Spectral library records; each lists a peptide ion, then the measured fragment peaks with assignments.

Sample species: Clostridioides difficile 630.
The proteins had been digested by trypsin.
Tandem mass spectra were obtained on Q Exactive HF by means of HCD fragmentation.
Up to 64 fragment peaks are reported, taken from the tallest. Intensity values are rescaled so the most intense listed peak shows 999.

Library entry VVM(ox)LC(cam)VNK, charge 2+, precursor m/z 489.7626
(737.341 999); (517.255 931); (136.076 868); (129.103 608) = y1-H2O; (171.149 583) = a2
(196.145 576); (201.124 488); (716.374 325) = y6-CH4SO; (780.375 310) = y6; (197.129 297)
(633.338 293) = y5; (214.155 266); (147.113 261) = y1; (129.066 209); (500.232 208)
(261.156 202) = y2; (186.124 185); (520.258 181) = y4; (233.130 170); (130.087 166) = y1-NH3
(193.097 148); (175.119 146); (480.741 134); (199.144 132) = b2; (224.139 129)
(215.139 124); (243.135 122); (120.081 121); (141.102 113); (246.181 111)
(301.186 109); (421.156 107); (166.086 106); (259.131 104); (261.125 102)
(225.123 101); (346.178 95) = b3; (226.118 91); (420.201 90); (636.298 88)
(247.130 82); (507.261 82); (680.320 80); (850.429 78); (169.097 77)
(360.226 75) = y3; (169.133 74); (102.056 71); (210.899 56); (417.212 49)
(572.305 48); (212.103 46); (210.876 45); (357.160 45); (318.144 45)
(693.401 43); (358.688 43); (218.151 43); (815.446 43) = y7-CH4SO; (879.444 41) = y7
(229.118 41); (634.350 39); (268.165 39); (731.384 37)
Confidence: probable

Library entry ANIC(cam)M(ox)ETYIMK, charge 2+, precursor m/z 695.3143
(186.087 999) = b2; (129.103 771) = y1-H2O; (120.081 618); (136.076 603) = imm(Y); (147.113 419) = y1
(1027.464 377) = y8-CH4SO; (133.043 340) = imm(C(cam)); (1091.457 327) = y8; (183.113 319); (278.153 316) = y2
(169.061 303) = b2-NH3; (130.087 302) = y1-NH3; (535.229 287); (931.425 277) = y7; (784.395 246) = y6
(664.273 241); (246.156 230); (357.248 200); (299.172 190) = b3; (141.066 189)
(867.426 186) = y7-CH4SO; (175.119 180); (1001.522 179); (343.160 166); (200.140 161)
(201.123 159); (554.303 154) = y4; (173.092 154); (102.055 140) = imm(E); (827.339 136)
(898.378 134); (187.144 134); (655.347 131) = y5; (155.081 130); (729.426 129)
(391.238 127) = y3; (546.230 127) = y8(2+); (646.259 121); (565.315 118); (233.165 115)
(171.114 115); (265.119 107); (254.150 71); (305.988 70); (1204.531 69) = y9
(329.148 65); (183.149 65); (1020.464 63); (1019.471 63); (158.092 62) = a2
(686.414 61); (330.147 60); (745.335 57); (862.447 56); (229.117 55)
(282.146 55) = b3-NH3; (270.181 53); (828.498 52); (947.446 51); (375.197 51)
(773.439 50); (104.054 50) = imm(M); (1140.542 50) = y9-CH4SO; (165.103 50)
Confidence: confident

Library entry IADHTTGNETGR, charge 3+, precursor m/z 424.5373
(835.390 999) = y8; (110.072 955) = imm(H); (250.119 923); (734.342 898) = y7; (333.188 883) = y3
(232.140 655) = y2; (147.113 604); (633.294 601) = y6; (324.131 538) = internal ADH; (570.757 534) = y11-H2O(2+)
(253.094 517) = internal DH; (338.180 514); (407.197 511); (477.723 435) = y9-H2O(2+); (462.234 385) = y4
(818.370 380) = y8-NH3; (562.243 359); (561.751 354); (571.251 349) = y11-NH3(2+); (157.134 346) = a2
(310.178 331); (579.761 313) = y11(2+); (129.103 307); (578.295 300); (175.120 289) = y1
(306.121 284); (486.734 279) = y9(2+); (130.086 277); (717.320 277) = y7-NH3; (136.076 276)
(675.354 237); (526.233 224); (616.272 217) = y6-NH3; (817.384 215) = y8-H2O; (444.222 204) = y4-H2O
(553.239 197); (158.093 191) = y1-NH3; (507.260 183); (102.056 183) = imm(E); (576.277 182) = y5
(544.238 178) = y10(2+); (239.115 174) = internal HT; (469.213 171); (278.117 169); (306.181 160)
(535.241 150) = y10-H2O(2+); (526.726 139); (517.709 112); (810.366 91) = b8; (225.098 90) = internal DH-CO
(145.097 90); (716.330 89) = y7-H2O; (185.129 89) = b2; (156.077 87); (686.323 85)
(100.077 81); (468.721 81); (141.102 80); (173.093 79); (791.364 76)
(236.067 74); (552.748 71); (215.115 69) = y2-NH3; (305.984 65)
Confidence: confident

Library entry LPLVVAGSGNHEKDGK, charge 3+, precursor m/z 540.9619
(211.144 999) = b2; (183.149 920) = a2; (599.795 672) = y12(2+); (778.338 640); (649.331 533) = y13(2+)
(129.103 511) = y1-H2O; (550.260 481) = y11(2+); (185.165 481) = internal LV-CO; (204.135 428) = y2; (1099.513 405) = y11
(136.076 400); (104.053 389); (244.166 381); (1028.479 360) = y10; (310.213 305) = internal PLV
(213.160 294) = internal LV; (147.113 269) = y1; (705.867 224) = y14(2+); (110.072 221) = imm(H); (867.407 211) = y8-NH3
(130.087 205) = y1-NH3; (171.150 197) = internal VV-CO; (514.741 195) = y10(2+); (200.140 161); (590.789 158) = y12-H2O(2+)
(503.269 158) = y15(3+); (324.229 151) = b3; (803.413 146); (305.981 140); (175.119 135)
(663.307 134); (217.137 133); (210.087 132); (909.374 127); (896.380 126)
(296.125 126); (333.194 122); (199.144 121) = internal VV; (1198.589 120) = y12; (505.739 118) = y10-H2O(2+)
(173.056 108); (395.298 107); (319.160 103) = y3; (971.415 101); (228.134 68) = internal VAG
(599.363 68); (153.066 65); (754.393 65) = y15(2+); (186.123 62) = y2-H2O; (409.281 62) = internal PLVV
(120.081 61); (447.256 60) = y4; (245.131 59); (279.096 59); (640.321 57) = y13-H2O(2+)
(1082.480 56) = y11-NH3; (576.293 51) = y5; (221.103 50); (145.061 49) = internal GS; (995.441 48)
(548.280 47); (713.357 46) = y6; (754.884 45); (1081.511 45) = y11-H2O
Confidence: confident